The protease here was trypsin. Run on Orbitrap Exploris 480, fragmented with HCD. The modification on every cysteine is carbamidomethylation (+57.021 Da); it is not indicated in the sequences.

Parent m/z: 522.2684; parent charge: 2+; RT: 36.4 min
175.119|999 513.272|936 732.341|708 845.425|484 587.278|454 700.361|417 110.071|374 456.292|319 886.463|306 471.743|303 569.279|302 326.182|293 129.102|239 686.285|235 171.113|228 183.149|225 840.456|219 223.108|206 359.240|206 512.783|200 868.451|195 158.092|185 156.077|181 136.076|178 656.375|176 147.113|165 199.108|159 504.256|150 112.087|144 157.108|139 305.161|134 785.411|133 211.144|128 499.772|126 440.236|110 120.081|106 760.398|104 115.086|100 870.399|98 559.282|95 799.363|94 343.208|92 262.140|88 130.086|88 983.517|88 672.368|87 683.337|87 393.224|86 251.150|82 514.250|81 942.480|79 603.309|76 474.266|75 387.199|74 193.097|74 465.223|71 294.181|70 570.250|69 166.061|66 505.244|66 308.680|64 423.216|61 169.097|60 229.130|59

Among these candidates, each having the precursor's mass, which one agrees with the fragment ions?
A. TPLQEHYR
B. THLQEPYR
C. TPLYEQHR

Option: C; peptide: TPLYEQHR. How many b and y ions does each candidate match? 7 for A, 3 for B and 9 for C.

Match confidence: 99%
Labelled peaks:
m/z 175.119: y1
m/z 732.341: y5
m/z 845.425: y6
m/z 110.071: Imm-H
m/z 471.743: y7++
m/z 569.279: y4
m/z 171.113: a2
m/z 158.092: y1-NH3
m/z 136.076: Imm-Y
m/z 199.108: b2
m/z 112.087: Imm-R-NH3
m/z 157.108: y1-H2O
m/z 440.236: y3
m/z 942.480: y7
m/z 294.181: b3-H2O
m/z 423.216: y6++